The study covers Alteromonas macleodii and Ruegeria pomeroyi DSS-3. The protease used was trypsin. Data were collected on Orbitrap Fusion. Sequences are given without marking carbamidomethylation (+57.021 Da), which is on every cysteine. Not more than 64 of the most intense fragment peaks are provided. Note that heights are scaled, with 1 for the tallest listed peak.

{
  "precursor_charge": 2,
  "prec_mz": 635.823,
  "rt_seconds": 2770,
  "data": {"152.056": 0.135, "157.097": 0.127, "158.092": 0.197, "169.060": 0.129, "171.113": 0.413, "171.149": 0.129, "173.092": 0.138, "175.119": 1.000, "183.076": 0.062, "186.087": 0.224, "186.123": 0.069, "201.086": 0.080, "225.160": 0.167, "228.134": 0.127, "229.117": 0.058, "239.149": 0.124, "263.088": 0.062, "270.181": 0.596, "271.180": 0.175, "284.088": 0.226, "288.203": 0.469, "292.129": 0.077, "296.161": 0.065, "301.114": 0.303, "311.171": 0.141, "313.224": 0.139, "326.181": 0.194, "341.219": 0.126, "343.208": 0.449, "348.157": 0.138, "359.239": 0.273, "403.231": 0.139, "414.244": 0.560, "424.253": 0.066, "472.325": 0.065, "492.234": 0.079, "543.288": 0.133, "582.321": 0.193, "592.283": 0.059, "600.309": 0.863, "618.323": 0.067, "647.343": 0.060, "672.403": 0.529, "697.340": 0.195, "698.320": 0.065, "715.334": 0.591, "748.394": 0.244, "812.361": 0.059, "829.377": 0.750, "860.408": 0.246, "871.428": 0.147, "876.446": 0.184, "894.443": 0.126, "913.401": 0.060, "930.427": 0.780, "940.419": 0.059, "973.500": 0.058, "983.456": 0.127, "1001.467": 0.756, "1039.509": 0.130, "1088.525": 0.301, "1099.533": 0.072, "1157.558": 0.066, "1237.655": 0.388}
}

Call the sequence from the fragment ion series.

Charge 2+ and m/z 635.823 put the neutral mass of the precursor at 1269.631 Da.

The y series goes from the C-terminus, and its starting value is water plus a proton (19.018):
y1 175.119: +156.101 = R
y3 343.208: +168.089 = a gap (could be A + P, in either order)
y4 414.244: +71.036 = A
y5 543.288: +129.044 = E
y6 600.309: +57.021 = G
y7 715.334: +115.025 = D
y8 829.377: +114.043 = N
y9 930.427: +101.050 = T
y10 1001.467: +71.040 = A
y(n) 1157.558: +156.091 = a gap (could be R, or G + V, in either order)
Last y -> MH+ (whole peptide): 113.08 = L/I

b series, N-terminal residue first, counted from a proton (1.007):
b2 171.113: +170.106 = a gap (could be A + V, or G + L/I, in either order)
b3 270.181: +99.068 = V
b4 341.219: +71.038 = A

Given the precursor mass, the b ion at 171.113 and the y ion at 1157.558 break bonds that are 57.03 apart: G

So far the sequence reads LGVATNDGEA[168.089 Da]R, with masses in place of the unread parts. L stands for leucine or isoleucine, which have the same mass.

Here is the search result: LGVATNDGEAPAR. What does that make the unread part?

Gap 168.089 -> PA (168.090)
The whole peptide comes to 1269.631 Da, against 1269.631 measured.

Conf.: 99%
Annotated peaks:
175.119 y1
343.208 y3
414.244 y4
543.288 y5
600.309 y6
715.334 y7
829.377 y8
930.427 y9
1001.467 y10
1157.558 y12
171.113 b2
270.181 b3
341.219 b4
158.092 y1-NH3
326.181 y3-NH3
812.361 y8-NH3
913.401 y9-NH3
983.456 y10-H2O
492.234 y10-H2O++
424.253 b5-H2O
313.224 a4
157.097 int GV
173.092 int AT
183.076 int EA-H2O
201.086 int EA
228.134 int GVA